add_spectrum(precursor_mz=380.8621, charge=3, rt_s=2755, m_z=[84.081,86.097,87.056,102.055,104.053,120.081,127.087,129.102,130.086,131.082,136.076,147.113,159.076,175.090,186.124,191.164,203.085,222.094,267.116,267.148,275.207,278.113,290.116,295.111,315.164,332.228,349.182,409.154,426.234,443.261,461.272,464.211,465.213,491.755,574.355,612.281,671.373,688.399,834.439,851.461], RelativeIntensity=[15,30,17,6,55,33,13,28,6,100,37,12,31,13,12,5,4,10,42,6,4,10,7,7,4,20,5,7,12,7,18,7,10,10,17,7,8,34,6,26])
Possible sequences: {"SAMYNLEGKK": "99%"}
Modifications: none | Formula: C49H81N13O16S | Calculated mass: 1139.5645 Da | Mass error: -0.0 ppm | Bond coverage: 8 of 9 | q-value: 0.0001 | Observed mass: 1139.564 Da
Annotation: {"y1": 147.113, "y2": 275.207, "y3": 332.228, "y4": 461.272, "y5": 574.355, "y6": 688.399, "y7": 851.461, "y7++": 426.234, "y8++": 491.755, "b2": 159.076, "b3": 290.116, "y1-H2O": 129.102, "y1-NH3": 130.086, "y4-H2O": 443.261, "y6-NH3": 671.373, "y7-NH3": 834.439, "a2": 131.082, "int. AM-CO": 175.090, "int. GK": 186.124, "int. AM": 203.085, "int. MY-CO": 267.116, "int. YN": 278.113, "int. MY": 295.111, "int. EGK": 315.164, "int. MYN": 409.154, "imm K-NH3": 84.081, "imm L/I": 86.097, "imm N": 87.056, "imm E": 102.055, "imm M": 104.053, "imm Y": 136.076}

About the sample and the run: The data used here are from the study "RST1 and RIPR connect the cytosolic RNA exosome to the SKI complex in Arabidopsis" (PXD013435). The biological source of the sample is Arabidopsis thaliana. Recorded for this sample: strain: Col-0; material: flower buds. Proteins were digested with trypsin. Recorded on Q Exactive.